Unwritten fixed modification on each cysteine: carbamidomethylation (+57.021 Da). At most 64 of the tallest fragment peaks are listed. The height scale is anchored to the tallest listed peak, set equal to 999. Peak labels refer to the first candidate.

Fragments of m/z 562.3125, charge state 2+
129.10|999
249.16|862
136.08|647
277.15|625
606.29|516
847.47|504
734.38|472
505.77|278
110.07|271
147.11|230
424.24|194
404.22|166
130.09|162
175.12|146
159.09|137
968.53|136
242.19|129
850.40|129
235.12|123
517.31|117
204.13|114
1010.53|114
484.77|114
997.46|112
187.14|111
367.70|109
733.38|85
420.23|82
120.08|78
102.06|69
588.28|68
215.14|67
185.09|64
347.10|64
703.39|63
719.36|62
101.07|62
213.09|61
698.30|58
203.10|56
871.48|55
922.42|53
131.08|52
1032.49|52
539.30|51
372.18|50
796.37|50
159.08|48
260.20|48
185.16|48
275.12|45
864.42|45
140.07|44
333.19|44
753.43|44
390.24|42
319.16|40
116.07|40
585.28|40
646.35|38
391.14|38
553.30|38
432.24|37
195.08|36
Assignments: immonium E = 102.06, y1-H2O = 129.10, y1-NH3 = 130.09, immonium Y = 136.08, y1 = 147.11, y2-H2O = 242.19, a2 = 249.16, y2 = 260.20, b2 = 277.15, internal GEC = 347.10, y6^2 = 367.70, b3 = 390.24, y3 = 420.23, y7^2 = 424.24, y8^2 = 505.77, parent-H2O^2 = 553.30, y5-H2O = 588.28, y5 = 606.29, y6 = 734.38, y7 = 847.47, b7 = 864.42, y8 = 1010.53
Leading candidate: IYLKGECLK [0.99]
Modified residues: only the fixed ones | Theoretical neutral mass: 1122.6107 Da | Precursor error: -0.2 ppm | Matched intensity: 66% | Organism: Homo sapiens | Precursor neutral mass: 1122.610 Da

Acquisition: Source organism: Homo sapiens. The sample: method: strong cation exchange fractionation; extract: strong cation exchange peptide fraction; fraction: SCX fraction X. The sample was digested using trypsin. The technique used to fragment the peptides was HCD.